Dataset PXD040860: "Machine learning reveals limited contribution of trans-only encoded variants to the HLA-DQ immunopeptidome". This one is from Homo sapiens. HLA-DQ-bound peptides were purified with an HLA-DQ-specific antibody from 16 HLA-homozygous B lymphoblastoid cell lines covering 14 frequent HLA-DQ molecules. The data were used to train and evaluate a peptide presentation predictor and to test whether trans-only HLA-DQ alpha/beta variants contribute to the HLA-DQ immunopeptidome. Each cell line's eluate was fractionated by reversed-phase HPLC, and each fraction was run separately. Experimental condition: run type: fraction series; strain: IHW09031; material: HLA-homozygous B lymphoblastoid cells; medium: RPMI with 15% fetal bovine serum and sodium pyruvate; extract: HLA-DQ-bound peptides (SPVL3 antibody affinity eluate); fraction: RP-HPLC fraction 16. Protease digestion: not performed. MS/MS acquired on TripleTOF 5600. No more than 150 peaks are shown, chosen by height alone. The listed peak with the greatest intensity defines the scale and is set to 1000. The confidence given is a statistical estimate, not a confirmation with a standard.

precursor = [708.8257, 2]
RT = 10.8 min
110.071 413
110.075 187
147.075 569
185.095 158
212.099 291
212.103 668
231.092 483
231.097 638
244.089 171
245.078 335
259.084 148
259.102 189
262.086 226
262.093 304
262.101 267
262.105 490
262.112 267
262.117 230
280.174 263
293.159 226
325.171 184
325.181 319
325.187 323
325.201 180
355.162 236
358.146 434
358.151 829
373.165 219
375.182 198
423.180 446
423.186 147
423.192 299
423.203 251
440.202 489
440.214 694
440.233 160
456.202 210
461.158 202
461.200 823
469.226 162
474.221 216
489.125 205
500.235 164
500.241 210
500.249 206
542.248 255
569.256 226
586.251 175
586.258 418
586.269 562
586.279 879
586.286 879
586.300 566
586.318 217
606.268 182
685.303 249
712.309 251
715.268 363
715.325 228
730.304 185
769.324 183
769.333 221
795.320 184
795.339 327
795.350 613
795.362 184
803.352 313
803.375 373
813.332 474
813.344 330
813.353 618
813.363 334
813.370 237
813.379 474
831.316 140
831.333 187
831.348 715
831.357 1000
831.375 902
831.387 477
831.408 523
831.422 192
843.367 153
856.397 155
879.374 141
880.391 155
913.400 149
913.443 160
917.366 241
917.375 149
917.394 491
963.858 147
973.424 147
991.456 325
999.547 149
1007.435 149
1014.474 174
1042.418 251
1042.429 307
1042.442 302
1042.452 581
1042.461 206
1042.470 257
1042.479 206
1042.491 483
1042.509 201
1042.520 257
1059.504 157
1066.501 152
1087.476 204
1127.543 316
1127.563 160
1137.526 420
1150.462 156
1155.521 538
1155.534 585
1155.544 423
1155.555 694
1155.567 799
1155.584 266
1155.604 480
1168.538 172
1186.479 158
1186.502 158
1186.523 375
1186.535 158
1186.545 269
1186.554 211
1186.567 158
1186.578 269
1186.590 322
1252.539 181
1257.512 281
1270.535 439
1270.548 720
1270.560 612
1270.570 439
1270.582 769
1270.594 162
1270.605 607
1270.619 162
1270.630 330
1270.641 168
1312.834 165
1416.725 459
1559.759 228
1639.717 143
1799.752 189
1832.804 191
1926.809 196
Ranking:
* YGHPSSTTPNLDQ [confident]
Mods: none; Monoisotopic mass: 1415.6317 Da; Mass error: +3.6 ppm; Intensity explained: 19%; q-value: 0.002; Protein: Arylsulfatase A (ARSA, P15289); Position in protein: 39-51; Taxon: Homo sapiens
Fragment assignments:
147.075 → y(1)
262.105 → y(2)
375.182 → y(3)
586.286 → y(5)
1059.504 → y(10)
358.151 → b(3)
542.248 → b(5)
730.304 → b(7)
831.357 → b(8)
1042.461 → b(10)
1155.544 → b(11)
1270.570 → b(12)
244.089 → y(2)-H2O
245.078 → y(2)-NH3
569.256 → y(5)-NH3
1042.470 → y(10)-NH3
712.309 → b(7)-H2O
813.353 → b(8)-H2O
1137.526 → b(11)-H2O
1252.539 → b(12)-H2O
803.375 → a(8)
1014.474 → a(10)
1127.543 → a(11)
110.071 → imm H